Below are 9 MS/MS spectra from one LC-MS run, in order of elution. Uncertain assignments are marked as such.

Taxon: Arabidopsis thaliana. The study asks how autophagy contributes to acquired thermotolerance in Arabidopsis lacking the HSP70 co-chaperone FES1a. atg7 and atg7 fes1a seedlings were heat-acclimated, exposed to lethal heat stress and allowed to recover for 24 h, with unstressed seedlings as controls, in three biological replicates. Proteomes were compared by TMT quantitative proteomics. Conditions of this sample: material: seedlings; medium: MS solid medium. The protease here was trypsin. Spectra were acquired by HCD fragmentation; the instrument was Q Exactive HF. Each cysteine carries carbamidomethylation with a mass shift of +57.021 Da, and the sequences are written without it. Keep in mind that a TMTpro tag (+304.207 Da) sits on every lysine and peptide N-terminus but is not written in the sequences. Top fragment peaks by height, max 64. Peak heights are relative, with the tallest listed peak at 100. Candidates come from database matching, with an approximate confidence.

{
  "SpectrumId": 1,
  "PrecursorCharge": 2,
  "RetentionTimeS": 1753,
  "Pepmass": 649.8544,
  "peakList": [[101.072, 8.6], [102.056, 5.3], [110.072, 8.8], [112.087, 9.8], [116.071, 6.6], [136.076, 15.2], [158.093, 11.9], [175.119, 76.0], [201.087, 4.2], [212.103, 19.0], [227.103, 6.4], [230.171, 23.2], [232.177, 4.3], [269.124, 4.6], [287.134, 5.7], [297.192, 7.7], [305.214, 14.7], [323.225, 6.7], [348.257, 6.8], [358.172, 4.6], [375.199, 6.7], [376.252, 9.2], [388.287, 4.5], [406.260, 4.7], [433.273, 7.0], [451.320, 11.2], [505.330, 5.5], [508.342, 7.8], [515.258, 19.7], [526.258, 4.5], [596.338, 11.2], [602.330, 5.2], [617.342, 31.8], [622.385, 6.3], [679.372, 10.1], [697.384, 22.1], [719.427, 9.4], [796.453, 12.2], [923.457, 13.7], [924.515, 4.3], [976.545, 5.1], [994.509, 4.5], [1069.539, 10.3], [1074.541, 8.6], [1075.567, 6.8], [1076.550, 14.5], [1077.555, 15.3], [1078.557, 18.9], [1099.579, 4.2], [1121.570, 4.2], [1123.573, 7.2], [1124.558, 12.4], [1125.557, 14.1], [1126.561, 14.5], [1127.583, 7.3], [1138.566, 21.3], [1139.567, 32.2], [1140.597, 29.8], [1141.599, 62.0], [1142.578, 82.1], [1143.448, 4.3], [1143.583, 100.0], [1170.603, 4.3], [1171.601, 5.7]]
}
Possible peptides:
- AGYTVQAER	secure
Mods: only the fixed ones; Order not fixed by the main ion series: A7-E8
Fragment annotation: 101.072 imm Q, 102.056 imm E, 112.087 imm R-NH3, 136.076 imm Y, 158.093 y1-NH3, 175.119 y1, 287.134 y2-NH3, 305.214 cleaved tag, 348.257 a1, 358.172 y3-NH3, 375.199 y3, 376.252 b1, 433.273 b2, 596.338 b3, 602.330 y5, 679.372 b4-H2O, 697.384 b4, 796.453 b5, 923.457 y8, 924.515 b6

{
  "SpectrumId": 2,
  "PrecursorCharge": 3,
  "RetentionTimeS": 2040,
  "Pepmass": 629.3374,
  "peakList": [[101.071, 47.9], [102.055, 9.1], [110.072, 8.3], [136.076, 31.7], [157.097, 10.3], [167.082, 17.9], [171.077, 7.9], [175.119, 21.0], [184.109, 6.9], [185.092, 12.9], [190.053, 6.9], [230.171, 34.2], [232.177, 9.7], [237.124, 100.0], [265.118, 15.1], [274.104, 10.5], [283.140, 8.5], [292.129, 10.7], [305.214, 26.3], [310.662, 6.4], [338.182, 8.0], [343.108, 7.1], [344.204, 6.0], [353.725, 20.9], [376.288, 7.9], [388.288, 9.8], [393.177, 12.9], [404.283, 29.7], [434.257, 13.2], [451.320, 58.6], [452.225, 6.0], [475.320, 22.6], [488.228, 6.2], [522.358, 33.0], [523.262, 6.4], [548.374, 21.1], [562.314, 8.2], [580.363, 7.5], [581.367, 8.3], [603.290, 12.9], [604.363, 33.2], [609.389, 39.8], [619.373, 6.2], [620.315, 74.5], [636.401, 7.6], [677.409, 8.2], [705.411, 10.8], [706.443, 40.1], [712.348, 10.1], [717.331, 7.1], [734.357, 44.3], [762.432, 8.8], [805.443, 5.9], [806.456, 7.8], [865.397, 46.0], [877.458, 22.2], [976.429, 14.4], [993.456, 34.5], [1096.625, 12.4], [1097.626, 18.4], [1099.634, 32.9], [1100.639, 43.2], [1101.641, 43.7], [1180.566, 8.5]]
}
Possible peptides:
- VAETGDTSDPSAK	secure
Mods: only the fixed ones; Order not fixed by the main ion series: T7-D9
Fragment annotation: 102.055 imm E, 274.104 internal-TGD, 305.214 cleaved tag, 353.725 y4^2, 376.288 a1, 404.283 b1, 451.320 y1, 475.320 b2, 522.358 y2, 604.363 b3, 609.389 y3, 705.411 b4, 706.443 y4, 762.432 b5, 877.458 b6, 1180.566 b9

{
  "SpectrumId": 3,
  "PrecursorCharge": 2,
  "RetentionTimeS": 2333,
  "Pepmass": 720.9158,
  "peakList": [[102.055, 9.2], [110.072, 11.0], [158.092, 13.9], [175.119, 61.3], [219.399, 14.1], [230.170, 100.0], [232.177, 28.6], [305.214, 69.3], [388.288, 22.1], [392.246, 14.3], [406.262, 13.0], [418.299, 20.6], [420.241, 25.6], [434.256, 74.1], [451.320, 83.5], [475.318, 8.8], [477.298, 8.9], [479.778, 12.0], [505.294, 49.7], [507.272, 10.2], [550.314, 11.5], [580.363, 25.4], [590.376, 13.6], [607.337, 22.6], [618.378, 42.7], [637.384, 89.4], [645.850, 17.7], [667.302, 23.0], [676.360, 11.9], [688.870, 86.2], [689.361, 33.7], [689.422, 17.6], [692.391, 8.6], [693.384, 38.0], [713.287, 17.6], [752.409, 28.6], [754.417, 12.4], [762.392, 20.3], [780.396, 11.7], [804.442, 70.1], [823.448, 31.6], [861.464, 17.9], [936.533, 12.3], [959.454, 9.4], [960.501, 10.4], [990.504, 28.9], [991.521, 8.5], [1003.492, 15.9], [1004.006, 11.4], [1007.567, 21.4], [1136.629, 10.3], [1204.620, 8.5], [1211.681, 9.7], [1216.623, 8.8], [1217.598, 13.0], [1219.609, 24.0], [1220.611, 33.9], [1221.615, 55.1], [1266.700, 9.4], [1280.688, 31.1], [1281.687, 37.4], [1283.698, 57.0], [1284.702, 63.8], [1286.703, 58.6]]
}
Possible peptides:
- EALADGEK	secure
Mods: only the fixed ones; Order not fixed by the main ion series: none
Fragment annotation: 102.055 imm E, 305.214 cleaved tag, 406.262 a1, 434.256 b1, 451.320 y1, 477.298 a2, 505.294 b2, 580.363 y2, 618.378 b3, 637.384 y3, 689.422 b4, 752.409 y4, 804.442 b5, 823.448 y5, 861.464 b6, 936.533 y6, 990.504 b7, 1007.567 y7

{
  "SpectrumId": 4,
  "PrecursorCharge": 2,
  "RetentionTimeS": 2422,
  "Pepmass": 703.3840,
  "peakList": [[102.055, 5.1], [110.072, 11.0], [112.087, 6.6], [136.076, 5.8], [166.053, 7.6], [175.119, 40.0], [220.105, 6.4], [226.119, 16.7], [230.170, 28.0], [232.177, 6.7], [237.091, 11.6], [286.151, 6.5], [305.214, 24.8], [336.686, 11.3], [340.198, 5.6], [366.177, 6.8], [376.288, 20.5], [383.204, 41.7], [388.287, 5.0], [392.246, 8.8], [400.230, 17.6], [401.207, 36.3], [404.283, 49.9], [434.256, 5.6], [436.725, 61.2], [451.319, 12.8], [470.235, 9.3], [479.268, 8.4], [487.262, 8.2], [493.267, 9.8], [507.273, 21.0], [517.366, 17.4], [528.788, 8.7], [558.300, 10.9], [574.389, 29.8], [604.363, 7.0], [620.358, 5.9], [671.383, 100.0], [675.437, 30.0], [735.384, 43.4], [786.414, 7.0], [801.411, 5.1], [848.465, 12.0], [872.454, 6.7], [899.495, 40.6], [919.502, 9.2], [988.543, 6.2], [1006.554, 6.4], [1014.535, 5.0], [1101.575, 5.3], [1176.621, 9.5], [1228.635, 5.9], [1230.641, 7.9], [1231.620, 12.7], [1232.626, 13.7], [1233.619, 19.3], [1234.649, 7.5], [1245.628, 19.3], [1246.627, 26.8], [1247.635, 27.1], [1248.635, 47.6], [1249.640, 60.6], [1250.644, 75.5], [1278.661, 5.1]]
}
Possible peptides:
- SDIDIASPQR	secure
Mods: only the fixed ones; Order not fixed by the main ion series: P8-Q9
Fragment annotation: 112.087 imm R-NH3, 175.119 y1, 286.151 y2-NH3, 305.214 cleaved tag, 383.204 y3-NH3, 392.246 b1, 400.230 y3, 470.235 y4-NH3, 487.262 y4, 507.273 b2, 558.300 y5, 620.358 b3, 671.383 y6, 735.384 b4, 786.414 y7, 848.465 b5, 899.495 y8, 919.502 b6

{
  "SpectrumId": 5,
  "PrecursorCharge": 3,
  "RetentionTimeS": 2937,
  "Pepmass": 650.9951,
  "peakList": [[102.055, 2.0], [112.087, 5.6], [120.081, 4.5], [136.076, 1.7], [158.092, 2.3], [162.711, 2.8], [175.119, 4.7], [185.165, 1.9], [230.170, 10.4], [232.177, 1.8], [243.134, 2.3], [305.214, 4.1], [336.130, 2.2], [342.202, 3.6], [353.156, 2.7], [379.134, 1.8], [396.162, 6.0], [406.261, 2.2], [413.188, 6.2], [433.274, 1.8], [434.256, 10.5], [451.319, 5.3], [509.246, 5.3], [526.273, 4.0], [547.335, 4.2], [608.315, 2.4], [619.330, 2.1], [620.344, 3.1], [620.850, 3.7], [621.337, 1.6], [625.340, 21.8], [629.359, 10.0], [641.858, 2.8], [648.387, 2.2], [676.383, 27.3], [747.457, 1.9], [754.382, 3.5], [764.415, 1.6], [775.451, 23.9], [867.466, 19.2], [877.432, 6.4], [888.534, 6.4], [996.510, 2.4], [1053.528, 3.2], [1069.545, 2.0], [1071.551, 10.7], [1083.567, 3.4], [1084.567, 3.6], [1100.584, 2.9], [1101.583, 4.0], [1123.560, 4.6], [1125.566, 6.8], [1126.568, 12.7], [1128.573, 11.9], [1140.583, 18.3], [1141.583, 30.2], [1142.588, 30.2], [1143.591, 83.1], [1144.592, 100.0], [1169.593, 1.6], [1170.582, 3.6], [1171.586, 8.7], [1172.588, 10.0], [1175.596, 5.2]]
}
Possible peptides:
- QNNTDVFDDM[+15.9949]K	uncertain
Fragment annotation: 120.081 imm F, 305.214 cleaved tag, 433.274 b1, 451.319 y1, 764.415 y4-CH4SO, 877.432 b5, 1123.560 b7

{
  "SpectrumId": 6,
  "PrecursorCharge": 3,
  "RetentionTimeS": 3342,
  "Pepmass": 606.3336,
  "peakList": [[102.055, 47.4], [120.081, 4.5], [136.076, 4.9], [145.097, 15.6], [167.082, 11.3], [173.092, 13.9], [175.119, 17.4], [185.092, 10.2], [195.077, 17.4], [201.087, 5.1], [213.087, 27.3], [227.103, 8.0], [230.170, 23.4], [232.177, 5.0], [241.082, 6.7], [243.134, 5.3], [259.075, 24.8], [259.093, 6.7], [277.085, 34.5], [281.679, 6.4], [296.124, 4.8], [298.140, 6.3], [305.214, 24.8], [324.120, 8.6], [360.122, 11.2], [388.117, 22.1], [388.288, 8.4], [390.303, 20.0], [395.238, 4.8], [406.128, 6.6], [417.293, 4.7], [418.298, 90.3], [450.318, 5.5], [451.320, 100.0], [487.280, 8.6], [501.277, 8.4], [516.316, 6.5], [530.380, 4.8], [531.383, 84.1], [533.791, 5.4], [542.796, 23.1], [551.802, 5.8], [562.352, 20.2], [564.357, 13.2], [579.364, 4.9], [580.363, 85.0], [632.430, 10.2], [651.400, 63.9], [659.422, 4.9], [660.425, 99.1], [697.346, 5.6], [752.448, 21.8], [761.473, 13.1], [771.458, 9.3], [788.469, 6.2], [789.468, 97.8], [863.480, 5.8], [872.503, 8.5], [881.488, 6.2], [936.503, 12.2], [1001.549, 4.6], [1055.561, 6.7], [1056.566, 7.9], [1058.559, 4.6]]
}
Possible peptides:
- ILEEM[+15.9949]ETAEK	secure
Mods: oxidation on M5; Order not fixed by the main ion series: none
Fragment annotation: 102.055 imm E, 145.097 internal-TA-CO, 173.092 internal-TA, 201.087 internal-AE, 241.082 internal-EE-H2O, 243.134 internal-LE, 259.075 internal-EM[+15.9949]-H2O, 259.093 internal-EE, 277.085 internal-EM[+15.9949], 281.679 y2-H2O^2, 305.214 cleaved tag, 388.117 internal-EEM[+15.9949]-H2O, 390.303 a1, 406.128 internal-EEM[+15.9949], 418.298 b1, 451.320 y1, 531.383 b2, 562.352 y2-H2O, 580.363 y2, 632.430 a3, 651.400 y3, 660.425 b3, 752.448 y4, 761.473 a4, 771.458 b4-H2O, 789.468 b4, 863.480 y5-H2O, 872.503 b5-CH4SO, 881.488 y5, 936.503 b5, 1001.549 b6-CH4SO

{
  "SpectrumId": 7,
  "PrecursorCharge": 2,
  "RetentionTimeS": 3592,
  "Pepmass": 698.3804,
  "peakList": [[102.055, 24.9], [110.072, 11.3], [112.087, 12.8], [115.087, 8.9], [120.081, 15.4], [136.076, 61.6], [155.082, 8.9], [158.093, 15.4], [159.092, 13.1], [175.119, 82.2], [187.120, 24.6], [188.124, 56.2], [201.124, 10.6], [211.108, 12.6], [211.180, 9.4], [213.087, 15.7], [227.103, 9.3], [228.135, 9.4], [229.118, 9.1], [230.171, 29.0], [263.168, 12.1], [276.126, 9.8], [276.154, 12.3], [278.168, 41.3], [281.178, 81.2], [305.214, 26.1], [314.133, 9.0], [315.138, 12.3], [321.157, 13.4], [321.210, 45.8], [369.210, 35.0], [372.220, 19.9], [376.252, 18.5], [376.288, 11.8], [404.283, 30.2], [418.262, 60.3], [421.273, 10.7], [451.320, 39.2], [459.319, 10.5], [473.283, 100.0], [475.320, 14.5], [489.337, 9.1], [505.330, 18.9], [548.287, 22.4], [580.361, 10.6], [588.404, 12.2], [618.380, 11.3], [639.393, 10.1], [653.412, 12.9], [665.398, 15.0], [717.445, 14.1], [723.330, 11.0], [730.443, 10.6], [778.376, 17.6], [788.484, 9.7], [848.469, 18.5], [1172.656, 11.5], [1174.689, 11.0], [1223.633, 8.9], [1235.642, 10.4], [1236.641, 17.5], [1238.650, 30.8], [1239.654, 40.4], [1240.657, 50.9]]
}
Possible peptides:
- AIETELMER	probable
Mods: only the fixed ones; Order not fixed by the main ion series: T4-E5, L6-E8
Fragment annotation: 102.055 imm E, 112.087 imm R-NH3, 158.093 y1-NH3, 175.119 y1, 305.214 cleaved tag, 376.252 b1, 489.337 b2, 548.287 y4, 618.380 b3, 778.376 y6, 848.469 b5

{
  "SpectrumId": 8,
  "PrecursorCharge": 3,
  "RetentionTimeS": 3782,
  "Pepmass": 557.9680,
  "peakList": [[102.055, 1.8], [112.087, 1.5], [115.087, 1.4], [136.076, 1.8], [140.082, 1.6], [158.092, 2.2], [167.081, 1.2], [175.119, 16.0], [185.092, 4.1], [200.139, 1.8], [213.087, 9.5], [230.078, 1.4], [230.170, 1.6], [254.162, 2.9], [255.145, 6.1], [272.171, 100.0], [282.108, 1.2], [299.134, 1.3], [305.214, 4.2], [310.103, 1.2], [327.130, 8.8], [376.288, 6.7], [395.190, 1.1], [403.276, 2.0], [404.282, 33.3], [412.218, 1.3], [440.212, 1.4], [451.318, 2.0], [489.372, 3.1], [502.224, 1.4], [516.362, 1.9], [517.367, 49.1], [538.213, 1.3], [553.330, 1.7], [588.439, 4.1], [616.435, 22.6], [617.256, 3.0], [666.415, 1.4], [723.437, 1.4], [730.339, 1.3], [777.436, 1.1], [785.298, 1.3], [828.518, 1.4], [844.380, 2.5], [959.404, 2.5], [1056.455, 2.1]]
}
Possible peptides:
- VLVPDNLDDDPR	secure
Mods: only the fixed ones; Order not fixed by the main ion series: none
Fragment annotation: 112.087 imm R-NH3, 158.092 y1-NH3, 175.119 y1, 185.092 internal-PD-CO, 213.087 internal-PD, 230.078 internal-DN, 254.162 y2-H2O, 255.145 y2-NH3, 272.171 y2, 305.214 cleaved tag, 327.130 internal-PDN, 376.288 a1, 404.282 b1, 440.212 internal-PDNL, 489.372 a2, 502.224 y4, 517.367 b2, 588.439 a3, 616.435 b3, 617.256 y5, 730.339 y6, 828.518 b5, 844.380 y7, 959.404 y8, 1056.455 y9

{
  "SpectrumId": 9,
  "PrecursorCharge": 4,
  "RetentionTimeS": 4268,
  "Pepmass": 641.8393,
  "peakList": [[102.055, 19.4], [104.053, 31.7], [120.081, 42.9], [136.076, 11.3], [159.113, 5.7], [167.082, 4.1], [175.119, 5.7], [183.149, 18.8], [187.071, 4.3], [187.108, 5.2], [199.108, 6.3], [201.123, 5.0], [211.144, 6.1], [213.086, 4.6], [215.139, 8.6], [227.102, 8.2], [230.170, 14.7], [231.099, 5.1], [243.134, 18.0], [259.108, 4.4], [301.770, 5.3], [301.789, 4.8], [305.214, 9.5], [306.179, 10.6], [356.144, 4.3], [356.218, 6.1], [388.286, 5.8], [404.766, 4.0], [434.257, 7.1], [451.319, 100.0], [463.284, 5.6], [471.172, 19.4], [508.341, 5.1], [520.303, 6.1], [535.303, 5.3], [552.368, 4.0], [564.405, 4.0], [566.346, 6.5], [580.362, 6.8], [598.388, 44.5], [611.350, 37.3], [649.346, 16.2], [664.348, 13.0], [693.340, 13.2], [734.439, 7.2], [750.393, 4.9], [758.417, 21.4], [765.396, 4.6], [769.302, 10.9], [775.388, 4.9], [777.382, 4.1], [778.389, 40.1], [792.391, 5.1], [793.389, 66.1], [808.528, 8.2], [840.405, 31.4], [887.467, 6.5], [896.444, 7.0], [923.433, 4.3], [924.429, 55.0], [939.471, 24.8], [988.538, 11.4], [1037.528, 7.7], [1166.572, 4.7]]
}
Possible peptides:
- SAGEEPLPEEDPSNPIFK	secure
Mods: only the fixed ones; Order not fixed by the main ion series: S1-A2, P6-N14, P15-I16
Fragment annotation: 102.055 imm E, 120.081 imm F, 305.214 cleaved tag, 356.144 internal-EEP, 404.766 y4^2, 451.319 y1, 463.284 b2, 471.172 internal-PEED, 520.303 b3, 598.388 y2, 649.346 b4, 750.393 a5, 778.389 b5, 808.528 y4
Further peaks fit a co-eluting peptide: ETEEMLEFCK, charge 3, m/z 641.99; its peaks: 535.303 b2, 611.350 y2, 664.348 b3, 758.417 y3, 793.389 b4, 924.429 b5